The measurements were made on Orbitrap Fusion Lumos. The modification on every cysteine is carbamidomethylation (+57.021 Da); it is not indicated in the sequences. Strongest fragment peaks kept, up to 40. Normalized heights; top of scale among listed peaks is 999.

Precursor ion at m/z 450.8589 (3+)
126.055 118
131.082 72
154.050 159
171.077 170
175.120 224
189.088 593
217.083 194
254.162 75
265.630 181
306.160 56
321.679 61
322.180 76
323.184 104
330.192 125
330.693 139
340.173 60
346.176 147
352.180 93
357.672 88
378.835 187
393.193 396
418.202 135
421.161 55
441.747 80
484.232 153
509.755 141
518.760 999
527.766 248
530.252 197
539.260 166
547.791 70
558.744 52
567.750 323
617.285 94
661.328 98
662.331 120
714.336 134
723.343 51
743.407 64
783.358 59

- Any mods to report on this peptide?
  Yes, report phosphorylation on S5.

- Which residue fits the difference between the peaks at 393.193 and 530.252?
  The gap amounts to 137.059; the matching residue is histidine (H) at residue mass 137.059.

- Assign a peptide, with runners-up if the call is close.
  SEPRS(ph)PSHSMR
ID confidence: 99%

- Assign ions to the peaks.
  y1 175.120; a2 189.088; b2 217.083; int. PR 254.162; y4++ 265.630; y2 306.160; y6++ 357.672; y9+++ 378.835; y3 393.193; parent-H3PO4+++ 418.202; int. PRS(ph) 421.161; y9-H3PO4++ 518.760; y4 530.252; b5-H3PO4 539.260; y9-H2O++ 558.744; y9++ 567.750; y5 617.285; y6 714.336; b7-H3PO4 723.343; y7-H3PO4 783.358